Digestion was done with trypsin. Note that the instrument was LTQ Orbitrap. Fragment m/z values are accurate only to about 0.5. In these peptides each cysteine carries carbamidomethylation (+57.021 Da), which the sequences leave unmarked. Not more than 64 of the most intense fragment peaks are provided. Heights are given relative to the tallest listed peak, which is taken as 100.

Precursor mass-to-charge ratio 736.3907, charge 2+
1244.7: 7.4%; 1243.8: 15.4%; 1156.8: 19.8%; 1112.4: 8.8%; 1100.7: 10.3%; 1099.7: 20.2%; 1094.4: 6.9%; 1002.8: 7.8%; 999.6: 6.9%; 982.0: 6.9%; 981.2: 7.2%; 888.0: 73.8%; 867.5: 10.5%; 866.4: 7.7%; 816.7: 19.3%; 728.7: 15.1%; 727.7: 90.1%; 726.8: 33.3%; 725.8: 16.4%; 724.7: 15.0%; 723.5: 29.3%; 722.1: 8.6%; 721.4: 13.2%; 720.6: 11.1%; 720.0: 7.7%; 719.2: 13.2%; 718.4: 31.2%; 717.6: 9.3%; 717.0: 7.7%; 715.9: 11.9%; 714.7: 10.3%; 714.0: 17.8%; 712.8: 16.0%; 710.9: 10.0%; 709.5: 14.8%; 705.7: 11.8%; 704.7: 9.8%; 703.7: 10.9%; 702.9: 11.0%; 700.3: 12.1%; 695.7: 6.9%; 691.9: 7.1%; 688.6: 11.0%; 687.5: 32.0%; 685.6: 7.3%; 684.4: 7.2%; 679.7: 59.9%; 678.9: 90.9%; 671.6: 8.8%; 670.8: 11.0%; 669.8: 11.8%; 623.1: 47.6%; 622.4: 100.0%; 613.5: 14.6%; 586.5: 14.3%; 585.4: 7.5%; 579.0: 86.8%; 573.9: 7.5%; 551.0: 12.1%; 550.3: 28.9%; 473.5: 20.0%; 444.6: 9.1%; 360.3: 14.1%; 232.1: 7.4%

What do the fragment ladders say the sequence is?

Precursor m/z = 736.3907, charge = 2+, neutral mass = 1470.767 Da.

y series, C-terminal end first, starting from the mass of water plus a proton (19.018):
y? 360.3: +341.3 = an open gap
y? 473.5: +113.2 = L/I
y? 586.5: +113.0 = L/I
y? 687.5: +101.0 = T
y? 816.7: +129.2 = E
y? 1002.8: +186.1 = a gap that fits W, or A + D, or E + G, or S + V (order open)
y? 1099.7: +96.9 = P
y? 1156.8: +57.1 = G
y? 1243.8: +87.0 = S
The whole peptide (MH+) lies 228.0 above the last y ion, matching a gap that fits D + L/I, or E + V, or M + P, or N + N (order open)

b series (read from the N-terminus; start 1.007, a proton):
b? 585.4: +584.4 = an open gap
b? 999.6: +414.2 = an open gap

Between the cleavages of b 585.4 and y 1002.8, by the precursor mass: 115.4 = D
Between the cleavages of b 585.4 and y 816.7, by the precursor mass: 70.7 = A

So far the sequence reads <gap 228.0>SGPDAETLL<gap 341.3>, with masses in place of the unread parts. Any L could be I.

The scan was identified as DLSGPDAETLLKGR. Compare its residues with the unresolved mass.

Gap 228.0 -> DL (228.111)
Gap 341.3 -> KGR (341.218)
Peptide mass: 1470.768 Da (calculated).

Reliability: confident, 99%
Assignments: 360.3 y3 | 444.6 y8^2 | 473.5 y4 | 579.0 y11^2 | 585.4 b6 | 586.5 y5 | 622.4 y12^2 | 678.9 y13^2 | 687.5 y6 | 688.6 y6+i | 727.7 p-18^2 | 816.7 y7 | 999.6 b10 | 1002.8 y9 | 1099.7 y10 | 1100.7 y10+i | 1156.8 y11 | 1243.8 y12 | 1244.7 y12+i